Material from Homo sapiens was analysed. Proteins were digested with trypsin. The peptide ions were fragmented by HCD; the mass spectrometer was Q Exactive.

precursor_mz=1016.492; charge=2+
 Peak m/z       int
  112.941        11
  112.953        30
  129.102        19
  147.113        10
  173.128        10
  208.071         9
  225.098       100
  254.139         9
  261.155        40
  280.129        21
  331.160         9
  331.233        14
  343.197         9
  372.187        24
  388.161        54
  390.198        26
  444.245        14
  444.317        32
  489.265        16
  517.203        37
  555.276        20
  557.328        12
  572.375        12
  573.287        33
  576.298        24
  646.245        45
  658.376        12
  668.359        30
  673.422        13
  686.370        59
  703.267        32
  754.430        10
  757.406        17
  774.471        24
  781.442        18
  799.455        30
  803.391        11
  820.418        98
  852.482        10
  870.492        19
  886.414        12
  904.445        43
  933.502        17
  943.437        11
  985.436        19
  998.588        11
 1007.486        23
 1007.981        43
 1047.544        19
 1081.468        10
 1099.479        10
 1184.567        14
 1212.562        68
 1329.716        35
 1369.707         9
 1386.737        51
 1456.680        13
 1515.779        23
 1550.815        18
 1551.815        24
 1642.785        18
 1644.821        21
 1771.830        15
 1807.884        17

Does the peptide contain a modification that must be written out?
No modification to report.

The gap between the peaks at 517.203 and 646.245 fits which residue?
Observed difference: 129.042. Matching residue: glutamate (E). Residue mass: 129.043.

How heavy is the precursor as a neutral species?
That works out to 2030.969 Da: (m/z − 1.00728) × 2.

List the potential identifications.
SHYEEGPGKNLPFSVENK [very strong, 99%]

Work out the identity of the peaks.
y(1)-H2O at 129.102, y(1) at 147.113, b(2) at 225.098, y(2) at 261.155, y(3)-H2O at 372.187, b(3) at 388.161, y(3) at 390.198, y(4) at 489.265, b(4) at 517.203, y(5) at 576.298, b(5) at 646.245, b(6) at 703.267, y(7)-NH3 at 803.391, y(7) at 820.418, b(16) 2+ at 886.414, y(16) 2+ at 904.445, y(8) at 933.502, b(17) 2+ at 943.437, b(9) at 985.436, precursor-H2O 2+ at 1007.486, precursor-NH3 2+ at 1007.981, y(9) at 1047.544, b(10)-H2O at 1081.468, b(10) at 1099.479, a(11) at 1184.567, b(11) at 1212.562, y(12) at 1329.716, y(13)-NH3 at 1369.707, y(13) at 1386.737, b(13) at 1456.680, y(14) at 1515.779, b(15) at 1642.785, y(15) at 1644.821, b(16) at 1771.830, y(16) at 1807.884

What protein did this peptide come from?
Cytochrome c oxidase subunit 7C, mitochondrial (COX7C, P15954), residues 17 to 34.

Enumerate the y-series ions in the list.
y1, y2, y3, y4, y5, y7, y8, y9, y12, y13, y14, y15 and y16.

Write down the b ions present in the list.
b2, b3, b4, b5, b6, b9, b10, b11, b13, b15, b16 and b17.

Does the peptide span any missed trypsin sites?
missed=1; after K9.